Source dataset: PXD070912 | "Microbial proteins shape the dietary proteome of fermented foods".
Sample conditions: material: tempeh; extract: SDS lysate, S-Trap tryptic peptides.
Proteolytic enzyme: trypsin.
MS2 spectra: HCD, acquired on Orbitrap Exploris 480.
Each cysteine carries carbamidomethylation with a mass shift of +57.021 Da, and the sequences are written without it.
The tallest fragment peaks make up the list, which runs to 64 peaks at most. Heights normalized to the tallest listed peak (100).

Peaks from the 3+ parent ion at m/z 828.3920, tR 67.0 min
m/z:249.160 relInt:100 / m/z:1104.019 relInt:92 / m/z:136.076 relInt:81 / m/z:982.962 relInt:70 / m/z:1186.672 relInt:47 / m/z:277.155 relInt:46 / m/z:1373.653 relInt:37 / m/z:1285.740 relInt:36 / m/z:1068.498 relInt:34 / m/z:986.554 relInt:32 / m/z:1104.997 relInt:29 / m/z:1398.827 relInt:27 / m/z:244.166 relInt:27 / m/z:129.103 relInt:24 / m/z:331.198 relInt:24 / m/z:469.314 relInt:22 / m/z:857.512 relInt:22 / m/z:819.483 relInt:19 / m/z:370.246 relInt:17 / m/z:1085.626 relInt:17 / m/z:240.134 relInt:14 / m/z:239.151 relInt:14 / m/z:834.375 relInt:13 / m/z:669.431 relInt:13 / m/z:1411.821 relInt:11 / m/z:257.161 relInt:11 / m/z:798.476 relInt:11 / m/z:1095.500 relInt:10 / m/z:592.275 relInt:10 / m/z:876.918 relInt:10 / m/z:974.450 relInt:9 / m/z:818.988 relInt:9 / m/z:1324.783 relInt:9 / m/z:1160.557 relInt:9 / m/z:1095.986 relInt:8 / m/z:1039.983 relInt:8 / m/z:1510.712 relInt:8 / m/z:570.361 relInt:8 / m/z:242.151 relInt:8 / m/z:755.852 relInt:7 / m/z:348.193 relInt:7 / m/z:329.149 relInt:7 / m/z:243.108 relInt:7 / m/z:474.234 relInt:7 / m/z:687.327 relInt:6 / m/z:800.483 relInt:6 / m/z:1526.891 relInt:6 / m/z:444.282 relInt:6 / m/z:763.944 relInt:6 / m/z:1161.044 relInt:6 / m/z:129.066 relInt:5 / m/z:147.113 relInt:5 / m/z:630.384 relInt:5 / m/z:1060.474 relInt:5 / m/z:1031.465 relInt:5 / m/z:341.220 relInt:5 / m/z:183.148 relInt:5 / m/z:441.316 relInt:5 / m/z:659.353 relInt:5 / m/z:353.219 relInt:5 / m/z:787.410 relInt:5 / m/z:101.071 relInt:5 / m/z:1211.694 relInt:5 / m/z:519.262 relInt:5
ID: YLAGNPDIEHPETMQQQQQQK
Est. probability: 99%
Not ruled out: none found
Calculated mass: 2482.1547 Da
Mass error: -0.2 ppm
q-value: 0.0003
Termini: one end was not made by the enzyme
Residues whose order the peaks leave open: P6-D7, I8-E9, P11-Q15
Fragment ions:
101.071  immonium Q
129.066  int. AG
129.103  y1-H2O
136.076  immonium Y
147.113  y1
242.151  int. LAG
243.108  int. AGN
249.160  a2
257.161  y2-H2O
277.155  b2
348.193  b3
519.262  b5
592.275  int. PDIEH
659.353  y5
687.327  y11++
755.852  y12++
787.410  y6
876.918  y14++
974.450  y16-NH3++
982.962  y16++
1031.465  y17-NH3++
1039.983  y17++
1068.498  y18++
1095.500  y19-NH3++
1095.986  b19-H2O++
1104.019  y19++
1104.997  b19++
1160.557  y20++
1373.653  y11
1510.712  y12